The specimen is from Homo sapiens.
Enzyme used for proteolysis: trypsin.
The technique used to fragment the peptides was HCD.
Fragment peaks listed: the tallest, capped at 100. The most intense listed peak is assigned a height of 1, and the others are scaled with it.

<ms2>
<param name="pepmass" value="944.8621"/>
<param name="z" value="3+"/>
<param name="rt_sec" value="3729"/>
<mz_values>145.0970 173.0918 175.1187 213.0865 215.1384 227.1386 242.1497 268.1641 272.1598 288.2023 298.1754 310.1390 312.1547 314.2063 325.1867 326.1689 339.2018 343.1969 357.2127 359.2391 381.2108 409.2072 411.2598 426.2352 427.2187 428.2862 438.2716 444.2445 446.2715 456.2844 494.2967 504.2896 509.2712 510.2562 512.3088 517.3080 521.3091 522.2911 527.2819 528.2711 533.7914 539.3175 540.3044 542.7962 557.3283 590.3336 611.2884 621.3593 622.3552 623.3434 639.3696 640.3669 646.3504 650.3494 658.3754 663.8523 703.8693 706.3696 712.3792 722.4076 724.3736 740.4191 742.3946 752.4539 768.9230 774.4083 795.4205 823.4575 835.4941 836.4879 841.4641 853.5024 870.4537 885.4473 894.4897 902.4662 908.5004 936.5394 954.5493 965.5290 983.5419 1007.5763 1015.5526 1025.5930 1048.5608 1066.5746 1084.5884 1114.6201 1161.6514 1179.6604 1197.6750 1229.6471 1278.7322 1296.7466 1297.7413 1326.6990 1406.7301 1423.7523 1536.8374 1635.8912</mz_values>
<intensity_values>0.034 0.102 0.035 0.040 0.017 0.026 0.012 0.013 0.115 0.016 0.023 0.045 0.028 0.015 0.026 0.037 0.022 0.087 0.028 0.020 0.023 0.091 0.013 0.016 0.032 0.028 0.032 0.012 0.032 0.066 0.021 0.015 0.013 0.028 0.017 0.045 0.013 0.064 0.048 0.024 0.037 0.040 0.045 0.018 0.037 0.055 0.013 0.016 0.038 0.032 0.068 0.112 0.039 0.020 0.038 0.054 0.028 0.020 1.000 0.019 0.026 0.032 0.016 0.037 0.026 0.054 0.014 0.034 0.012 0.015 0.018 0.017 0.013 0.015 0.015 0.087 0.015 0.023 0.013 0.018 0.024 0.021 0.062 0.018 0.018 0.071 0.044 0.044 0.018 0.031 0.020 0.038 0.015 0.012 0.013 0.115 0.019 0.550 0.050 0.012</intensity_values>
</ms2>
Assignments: 175.12 is y1 +R | 288.20 is y2 +L | 359.24 is y3 +A | 446.27 is y4 +S | 517.31 is y5 +A | 646.35 is y6 +E | 774.41 is y7 +Q | 902.47 is y8 +Q | 1015.55 is y9 +I | 1114.62 is y10 +V | 1229.65 is y11 +D | 1326.70 is y12 +P | 663.85 is y12²⁺ | 1423.75 is y13 +P | 712.38 is y13²⁺ | 1536.84 is y14 +L | 768.92 is y14²⁺ | 1635.89 is y15 +V | 173.09 is b2 +TA | 272.16 is b3 +V | 343.20 is b4 +A | 456.28 is b5 +L | 557.33 is b6 +T | 658.38 is b7 +T | 870.45 is b9 +PD | 983.54 is b10 +I | 1084.59 is b11 +T | 1197.68 is b12 +L | 1296.75 is b13 +V | 885.45 is y8-NH3 | 1406.73 is y13-NH3 | 703.87 is y13-NH3²⁺ | 325.19 is b4-H2O | 438.27 is b5-H2O | 539.32 is b6-H2O | 640.37 is b7-H2O | 965.53 is b10-H2O | 1066.57 is b11-H2O | 1179.66 is b12-H2O | 1278.73 is b13-H2O | 145.10 is a2 | 428.29 is a5 | 213.09 is PD internal | 215.14 is LT internal | 242.15 is IQ internal | 310.14 is PPD internal | 312.15 is PDV internal | 314.21 is TLV internal | 326.17 is PDI internal | 409.21 is PPDV internal | 427.22 is TPDI internal | 522.29 is PPDVI internal | 540.30 is PDITL internal | 639.37 is PDITLV internal | 650.35 is PPDVIQ internal | 1297.74 is b13 M+1
Candidate sequences:
- TAVALTTPDITLVLPPDVIQQEASALR, 99%
Calculated mass: 2831.5644 Da
Precursor mass error: +0.0 ppm
Bonds covered: 24 of 26
Order not shown by the fragments: T1-A2, P8-D9